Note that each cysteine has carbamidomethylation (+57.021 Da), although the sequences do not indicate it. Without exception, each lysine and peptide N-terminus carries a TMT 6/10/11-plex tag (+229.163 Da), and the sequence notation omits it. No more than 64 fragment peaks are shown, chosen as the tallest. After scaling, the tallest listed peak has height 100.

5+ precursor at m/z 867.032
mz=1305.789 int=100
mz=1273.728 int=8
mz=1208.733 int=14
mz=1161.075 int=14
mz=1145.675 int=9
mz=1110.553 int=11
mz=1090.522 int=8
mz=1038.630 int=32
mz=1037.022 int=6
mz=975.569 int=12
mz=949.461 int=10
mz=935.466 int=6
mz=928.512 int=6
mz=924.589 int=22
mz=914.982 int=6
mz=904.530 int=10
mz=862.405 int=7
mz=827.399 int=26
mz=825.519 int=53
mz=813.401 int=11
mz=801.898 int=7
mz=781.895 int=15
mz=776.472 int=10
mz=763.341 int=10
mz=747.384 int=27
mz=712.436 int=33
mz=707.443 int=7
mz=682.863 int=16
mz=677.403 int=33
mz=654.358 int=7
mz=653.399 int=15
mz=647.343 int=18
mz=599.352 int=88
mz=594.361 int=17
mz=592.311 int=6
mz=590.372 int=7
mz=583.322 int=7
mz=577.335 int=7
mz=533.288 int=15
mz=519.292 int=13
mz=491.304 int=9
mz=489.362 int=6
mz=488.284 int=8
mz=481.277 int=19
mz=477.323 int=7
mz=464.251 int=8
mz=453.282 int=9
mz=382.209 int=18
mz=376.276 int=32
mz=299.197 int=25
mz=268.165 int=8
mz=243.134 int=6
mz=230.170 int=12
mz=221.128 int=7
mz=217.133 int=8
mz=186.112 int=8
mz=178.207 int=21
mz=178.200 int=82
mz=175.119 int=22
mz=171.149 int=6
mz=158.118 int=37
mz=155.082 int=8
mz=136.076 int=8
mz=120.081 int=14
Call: HLAEFTHVEAECPFLTFEDLLNRLEDLVCDVVDR (confident)
Elemental formula: C189[13C]4H297N48[15N]O60S2 | Theoretical neutral mass: 4330.1241 Da | Share of listed intensity explained: 22% | Protein: Asparagine--tRNA ligase, cytoplasmic (Nars1, Q8BP47) | Location: 342-375 | Observed mass: 4330.124 Da
Peak identities: 120.081 is Imm-F; 175.119 is y1; 230.170 is whole tag; 488.284 is y4; 533.288 is b7^2+; 647.343 is b9^2+; 682.863 is b10^2+; 747.384 is b11^2+; 763.341 is y6; 801.898 is y13^2+; 827.399 is b12^2+; 862.405 is y7; 914.982 is y15^2+; 928.512 is b6; 949.461 is b14^2+; 1037.022 is y17^2+; 1090.522 is y9; 1110.553 is y18^2+; 1161.075 is y19^2+

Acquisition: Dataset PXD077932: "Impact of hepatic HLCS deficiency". organism=Mus musculus. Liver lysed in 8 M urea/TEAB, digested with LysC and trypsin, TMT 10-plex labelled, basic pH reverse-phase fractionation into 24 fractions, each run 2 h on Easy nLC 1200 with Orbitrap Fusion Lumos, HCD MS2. The sample: run type: fraction series; material: liver; genotype: Hlcs floxed; time: 24 h fasted; tmt mix: eGFP-injected control and iCre-injected Hlcs liver knockout; fraction: 9. The proteins were cleaved with trypsin. Recorded with HCD fragmentation (instrument: Orbitrap Fusion Lumos).